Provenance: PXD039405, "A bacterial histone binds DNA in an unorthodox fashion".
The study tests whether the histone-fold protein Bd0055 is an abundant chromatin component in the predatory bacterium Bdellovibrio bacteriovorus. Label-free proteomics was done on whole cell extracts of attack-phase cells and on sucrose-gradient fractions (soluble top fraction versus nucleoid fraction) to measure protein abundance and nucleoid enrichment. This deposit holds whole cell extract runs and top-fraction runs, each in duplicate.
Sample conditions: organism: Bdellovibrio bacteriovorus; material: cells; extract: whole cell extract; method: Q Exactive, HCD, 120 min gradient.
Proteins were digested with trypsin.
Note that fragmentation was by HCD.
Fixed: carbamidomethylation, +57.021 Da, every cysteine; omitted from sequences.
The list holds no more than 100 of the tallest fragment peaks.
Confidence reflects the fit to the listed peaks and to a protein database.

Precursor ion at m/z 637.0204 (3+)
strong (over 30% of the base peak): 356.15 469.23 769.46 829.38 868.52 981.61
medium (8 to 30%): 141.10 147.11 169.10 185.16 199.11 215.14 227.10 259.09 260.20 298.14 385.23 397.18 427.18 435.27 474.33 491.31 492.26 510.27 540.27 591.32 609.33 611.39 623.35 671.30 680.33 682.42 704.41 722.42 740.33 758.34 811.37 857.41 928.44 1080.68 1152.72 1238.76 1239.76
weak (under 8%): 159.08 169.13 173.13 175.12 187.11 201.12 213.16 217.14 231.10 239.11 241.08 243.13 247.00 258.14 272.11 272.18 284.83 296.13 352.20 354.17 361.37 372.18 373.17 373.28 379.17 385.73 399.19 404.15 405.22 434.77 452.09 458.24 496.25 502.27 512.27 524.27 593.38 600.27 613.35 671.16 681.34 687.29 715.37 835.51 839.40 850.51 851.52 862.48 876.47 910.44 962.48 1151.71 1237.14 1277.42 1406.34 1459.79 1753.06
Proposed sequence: APEELMSAVIVSAHTLLK [0.50] / APEELMSAVIVSAHTILK [0.50]
Neutral mass: 1908.039 Da
Labelled peaks under the best match: 141.10 -> a2 | 147.11 -> y1 | 159.08 -> int SA | 169.10 -> b2 | 185.16 -> int VI-CO | 187.11 -> int VS | 199.11 -> int PE-CO | 213.16 -> int VI | 215.14 -> int TL | 227.10 -> int PE | 231.10 -> int EE-CO | 239.11 -> int HT | 241.08 -> int EE-H2O | 243.13 -> int EL | 258.14 -> int SAV | 259.09 -> int EE | 260.20 -> y2 | 296.13 -> int SAH | 298.14 -> b3 | 352.20 -> int HTL | 354.17 -> int EEL-H2O | 356.15 -> int PEE | 372.18 -> int EEL | 373.28 -> y3 | 385.23 -> y7++ | 397.18 -> int SAHT | 399.19 -> a4 | 427.18 -> b4 | 434.77 -> y8++ | 469.23 -> int PEEL | 474.33 -> y4 | 491.31 -> y9++ | 512.27 -> a5 | 540.27 -> b5 | 593.38 -> y5-H2O | 600.27 -> int PEELM | 611.39 -> y5 | 671.30 -> b6 | 682.42 -> y6 | 740.33 -> b7-H2O | 758.34 -> b7 | 769.46 -> y7 | 811.37 -> b8-H2O | 829.38 -> b8 | 850.51 -> y8-H2O | 868.52 -> y8 | 910.44 -> b9-H2O | 928.44 -> b9 | 981.61 -> y9 | 1080.68 -> y10 | 1151.71 -> y11 | 1238.76 -> y12 | 1239.76 -> y12 13C